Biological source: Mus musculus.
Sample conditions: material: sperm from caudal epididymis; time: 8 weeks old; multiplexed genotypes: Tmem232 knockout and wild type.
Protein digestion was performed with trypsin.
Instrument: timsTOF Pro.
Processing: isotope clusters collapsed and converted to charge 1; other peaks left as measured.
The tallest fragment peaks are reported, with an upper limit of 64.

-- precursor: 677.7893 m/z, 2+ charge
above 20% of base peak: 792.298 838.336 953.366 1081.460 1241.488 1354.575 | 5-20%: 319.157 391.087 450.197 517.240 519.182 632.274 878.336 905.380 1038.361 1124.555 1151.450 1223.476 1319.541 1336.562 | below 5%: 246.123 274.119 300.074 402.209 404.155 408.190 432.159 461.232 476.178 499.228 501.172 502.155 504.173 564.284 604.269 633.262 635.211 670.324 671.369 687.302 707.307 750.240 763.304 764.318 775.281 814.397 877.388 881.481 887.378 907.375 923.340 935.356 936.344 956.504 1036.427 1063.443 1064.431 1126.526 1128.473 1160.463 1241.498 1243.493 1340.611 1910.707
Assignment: LC[Carbamidomethyl]KDC[Carbamidomethyl]DIMDGK
Confidence in the match: secure, 99%
Competing matches: nothing close
Modifications: carbamidomethylation on C2 and carbamidomethylation on C5 | Explained intensity: 68% | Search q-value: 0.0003 | Protein match: Tubulin polymerization-promoting protein family member 2 (Tppp2, Q0P5Y3) | Location: 33-43
What each peak is: y3 at 319.157, y4 at 450.197, y7 at 838.336, y8 at 953.366, y9 at 1081.460, y10 at 1241.498, b2 at 274.119, b3 at 402.209, b4 at 517.240, b6 at 792.298, b7 at 905.380, b8 at 1036.427, b9 at 1151.450, y8-H2O at 935.356, y8-NH3 at 936.344, y9-H2O at 1063.443, y9-NH3 at 1064.431, y10-H2O at 1223.476, b4-H2O at 499.228, b6-NH3 at 775.281, b7-H2O at 887.378, a2 at 246.123, a7 at 877.388, precursor at 1354.575, DC[Carbamidomethyl]D internal at 391.087, C[Carbamidomethyl]KD internal at 404.155, DC[Carbamidomethyl]DI internal at 504.173, KDC[Carbamidomethyl]D internal at 519.182